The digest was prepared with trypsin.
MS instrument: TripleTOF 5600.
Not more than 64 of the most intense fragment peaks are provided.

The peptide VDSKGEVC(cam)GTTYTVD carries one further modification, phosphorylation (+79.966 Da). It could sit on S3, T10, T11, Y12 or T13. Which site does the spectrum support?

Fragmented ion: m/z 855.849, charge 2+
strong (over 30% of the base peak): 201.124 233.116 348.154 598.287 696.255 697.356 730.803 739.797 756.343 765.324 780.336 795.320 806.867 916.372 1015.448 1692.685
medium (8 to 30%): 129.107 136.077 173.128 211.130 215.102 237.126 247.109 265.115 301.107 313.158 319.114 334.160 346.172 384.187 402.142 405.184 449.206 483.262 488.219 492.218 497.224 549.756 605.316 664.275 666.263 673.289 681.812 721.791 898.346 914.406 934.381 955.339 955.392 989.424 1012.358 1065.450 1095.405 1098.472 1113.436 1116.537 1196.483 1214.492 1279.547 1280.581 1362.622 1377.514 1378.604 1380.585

Modification at S3 explains b(6) at 696.255, b(7) at 795.320 and y(8) at 916.372; modification at T10 does not. The evidence from b(6) at 696.255, b(7) at 795.320 and y(8) at 916.372 fits S3 and not T11. On the basis of b(6) at 696.255, b(7) at 795.320 and y(8) at 916.372, the site that fits is S3, not Y12. Site assignment: S3 (VDS(ph)KGEVC(cam)GTTYTVD).

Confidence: 99%
Fragment matches: 136.08: Imm-Y, 173.13: internal-TV-CO, 201.12: internal-TV, 215.10: b(2), 233.12: y(2), 334.16: y(3), 497.22: y(4), 598.29: b(6)-H3PO4, 696.26: b(6), 697.36: b(7)-H3PO4, 730.80: b(13)-H2O++, 739.80: b(13)++, 756.34: y(7), 780.34: b(14)-H2O++, 795.32: b(7), 806.87: precursor-H3PO4++, 898.35: y(8)-H2O, 914.41: b(9)-H3PO4, 916.37: y(8), 1015.45: y(9), 1095.41: b(10)-H2O, 1113.44: b(10), 1196.48: b(11)-H2O, 1214.49: b(11), 1279.55: b(12)-H3PO4, 1377.51: b(12), 1380.59: b(13)-H3PO4